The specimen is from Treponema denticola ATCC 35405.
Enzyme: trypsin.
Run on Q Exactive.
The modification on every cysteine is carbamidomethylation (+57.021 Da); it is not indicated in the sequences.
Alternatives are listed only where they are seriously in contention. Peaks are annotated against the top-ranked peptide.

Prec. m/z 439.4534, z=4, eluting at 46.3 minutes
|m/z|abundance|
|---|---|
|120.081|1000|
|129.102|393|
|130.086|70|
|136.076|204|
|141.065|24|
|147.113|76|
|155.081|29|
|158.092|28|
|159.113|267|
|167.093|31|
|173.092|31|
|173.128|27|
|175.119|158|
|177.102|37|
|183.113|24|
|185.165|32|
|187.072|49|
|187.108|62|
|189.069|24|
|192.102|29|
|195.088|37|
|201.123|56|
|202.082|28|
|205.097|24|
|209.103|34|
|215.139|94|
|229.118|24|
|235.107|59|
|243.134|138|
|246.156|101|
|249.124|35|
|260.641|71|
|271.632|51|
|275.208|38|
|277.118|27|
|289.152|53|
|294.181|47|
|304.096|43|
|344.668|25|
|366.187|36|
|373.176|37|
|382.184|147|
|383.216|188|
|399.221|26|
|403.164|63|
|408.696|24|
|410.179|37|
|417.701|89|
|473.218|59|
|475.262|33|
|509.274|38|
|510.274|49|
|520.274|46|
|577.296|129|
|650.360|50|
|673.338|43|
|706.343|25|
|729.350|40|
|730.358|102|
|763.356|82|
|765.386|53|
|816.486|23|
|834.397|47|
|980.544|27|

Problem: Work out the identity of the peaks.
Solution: y1 175.119 | y2 246.156 | y3 383.216 | y4 520.274 | y4^2+ 260.641 | y5 577.296 | y5^2+ 289.152 | y6 706.343 | y7 763.356 | y7^2+ 382.184 | y8 834.397 | y8^2+ 417.701 | b2 243.134 | b4 399.221 | y1-NH3 158.092 | y3-NH3 366.187 | y6-H2O^2+ 344.668 | y7-H2O^2+ 373.176 | y8-H2O^2+ 408.696 | y9-H2O^2+ 473.218 | a2 215.139 | GH-CO internal 167.093 | GE internal 187.072 | GM internal 189.069 | GH internal 195.088 | EV-CO internal 201.123 | HA internal 209.103 | EV internal 229.118 | FE-CO internal 249.124 | FE internal 277.118 | GMD internal 304.096 | VGMD internal 403.164 | F immonium 120.081

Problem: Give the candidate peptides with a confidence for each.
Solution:
* LEVGMDFEAGEGHHAR (near certain, 99%)

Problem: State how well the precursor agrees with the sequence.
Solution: The mass error is +0.2 ppm, as the calculated m/z is 439.4533.

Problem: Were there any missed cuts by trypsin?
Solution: No missed cleavages.